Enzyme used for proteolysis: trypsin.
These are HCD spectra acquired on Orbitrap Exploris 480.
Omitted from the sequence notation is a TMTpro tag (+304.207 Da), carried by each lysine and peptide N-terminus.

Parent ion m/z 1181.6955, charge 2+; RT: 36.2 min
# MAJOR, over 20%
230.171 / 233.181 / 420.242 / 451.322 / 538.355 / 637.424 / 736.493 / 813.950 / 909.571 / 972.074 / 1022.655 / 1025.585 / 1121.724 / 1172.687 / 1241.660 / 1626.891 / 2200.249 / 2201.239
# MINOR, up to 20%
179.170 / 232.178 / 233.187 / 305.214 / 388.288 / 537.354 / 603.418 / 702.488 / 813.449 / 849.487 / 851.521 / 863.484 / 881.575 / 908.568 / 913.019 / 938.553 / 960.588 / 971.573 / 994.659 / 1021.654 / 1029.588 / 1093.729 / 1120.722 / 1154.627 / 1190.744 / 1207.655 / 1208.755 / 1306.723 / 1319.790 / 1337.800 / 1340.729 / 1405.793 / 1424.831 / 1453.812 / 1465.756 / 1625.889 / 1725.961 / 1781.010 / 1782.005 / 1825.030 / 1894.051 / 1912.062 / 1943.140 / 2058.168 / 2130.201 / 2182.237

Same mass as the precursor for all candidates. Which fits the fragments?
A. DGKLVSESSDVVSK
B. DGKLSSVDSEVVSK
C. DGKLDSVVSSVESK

The answer is A, DGKLVSESSDVVSK. Count the b and y ions that match: 27 for A, 18 for B and 12 for C.

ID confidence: 99%
Peak assignments:
538.355: y2
1121.724: b5
813.950: b10^2
1022.655: b4
1626.891: b10
637.424: y3
736.493: y4
972.074: y13^2
451.322: y1
909.571: b3
420.242: b1
1241.660: y9
1025.585: y7
1172.687: parent-H2O^2
305.214: tag ion
1725.961: b11
1825.030: b12
863.484: b11^2
1340.729: y10
1337.800: b7
851.521: y5
994.659: a4
938.553: y6
1453.812: y11
1208.755: b6
1943.140: y13
1093.729: a5
881.575: a3
913.019: b12^2
1154.627: y8
702.488: int GKLV
1424.831: b8
1319.790: b7-H2O
1912.062: b13
1894.051: b13-H2O
1190.744: b6-H2O
603.418: int GKL